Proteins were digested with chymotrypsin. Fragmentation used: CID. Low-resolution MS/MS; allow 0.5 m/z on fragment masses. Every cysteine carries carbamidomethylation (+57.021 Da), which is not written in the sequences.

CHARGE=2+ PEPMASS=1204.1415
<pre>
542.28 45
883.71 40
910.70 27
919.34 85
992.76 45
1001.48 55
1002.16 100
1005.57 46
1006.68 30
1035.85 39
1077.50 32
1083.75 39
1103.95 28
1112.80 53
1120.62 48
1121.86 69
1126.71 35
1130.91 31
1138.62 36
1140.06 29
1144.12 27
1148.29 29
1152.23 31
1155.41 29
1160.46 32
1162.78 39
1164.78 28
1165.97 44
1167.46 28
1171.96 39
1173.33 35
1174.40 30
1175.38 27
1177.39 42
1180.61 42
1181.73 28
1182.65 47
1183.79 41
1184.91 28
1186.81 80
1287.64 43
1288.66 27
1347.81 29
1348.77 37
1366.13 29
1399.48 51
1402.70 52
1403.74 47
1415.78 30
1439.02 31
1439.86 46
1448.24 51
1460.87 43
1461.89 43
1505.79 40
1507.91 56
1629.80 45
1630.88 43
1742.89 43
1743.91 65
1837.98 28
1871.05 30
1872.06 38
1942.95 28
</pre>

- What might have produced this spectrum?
  (ac)-SLYPSLEDLKVDKVIQAQTAF
Conf.: firm
Alternatives: -

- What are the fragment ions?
  y18 2+ (1001.48), y9 (1005.57), y9 13C (1006.68), y10 (1120.62), y20 2+ (1140.06), b11 (1287.64), b11 13C (1288.66), y12 (1347.81), b12 (1402.70), b12 13C (1403.74), y13 (1460.87), y13 13C (1461.89), b14 (1629.80), b14 13C (1630.88), b15 (1742.89), b16 (1871.05), b16 13C (1872.06)